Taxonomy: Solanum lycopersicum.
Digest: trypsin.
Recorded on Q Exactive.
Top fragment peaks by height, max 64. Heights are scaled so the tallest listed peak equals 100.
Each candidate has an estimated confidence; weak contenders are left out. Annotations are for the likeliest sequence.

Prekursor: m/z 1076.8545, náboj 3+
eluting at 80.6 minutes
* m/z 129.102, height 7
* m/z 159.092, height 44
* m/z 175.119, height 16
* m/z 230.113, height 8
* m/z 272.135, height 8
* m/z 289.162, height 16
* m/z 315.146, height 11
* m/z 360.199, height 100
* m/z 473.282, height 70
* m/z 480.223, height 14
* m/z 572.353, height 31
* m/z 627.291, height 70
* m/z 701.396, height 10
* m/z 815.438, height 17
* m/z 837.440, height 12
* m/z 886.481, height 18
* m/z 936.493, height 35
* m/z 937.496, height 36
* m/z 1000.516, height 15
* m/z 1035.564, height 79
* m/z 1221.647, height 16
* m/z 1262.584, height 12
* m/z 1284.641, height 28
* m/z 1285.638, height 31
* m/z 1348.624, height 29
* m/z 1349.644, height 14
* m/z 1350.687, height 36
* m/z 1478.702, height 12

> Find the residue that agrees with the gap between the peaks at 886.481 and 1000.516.
The gap comes to 114.035. The residue that fits is asparagine (N), residue mass 114.043.

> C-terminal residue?
R = arginine.

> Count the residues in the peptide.
Peptide length = 29 residues.

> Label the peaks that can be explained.
y_1 = 175.119; y_2 = 289.162; y_3 = 360.199; y_4 = 473.282; y_5 = 572.353; y_6 = 701.396; y_7 = 815.438; y_8 = 886.481; y_9 = 1000.516; y_12 = 1348.624; b_4 = 480.223; b_5 = 627.291; b_7 = 837.440; b_8 = 936.493; b_9 = 1035.564; b_10 = 1221.647; y_2-NH3 = 272.135; int(QT) = 230.113; int(WQ) = 315.146; immonium W = 159.092; b_8 isotope = 937.496

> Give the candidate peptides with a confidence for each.
LNDHFPLVVWQTGSGTQSNM[Oxidation]NANEVIANR [99%]

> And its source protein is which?
fumarate hydratase (LOC101265278, A0A3Q7I742), residues 116 to 144 (not unique: other genes encoding it, 1).

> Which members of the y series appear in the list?
y1, y2, y3, y4, y5, y6, y7, y8, y9 and y12.

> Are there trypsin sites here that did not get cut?
No, none.

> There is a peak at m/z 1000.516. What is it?
The ion at m/z 1000.516 is y_9, corresponding to the last 9 residues (NANEVIANR), charge 1+.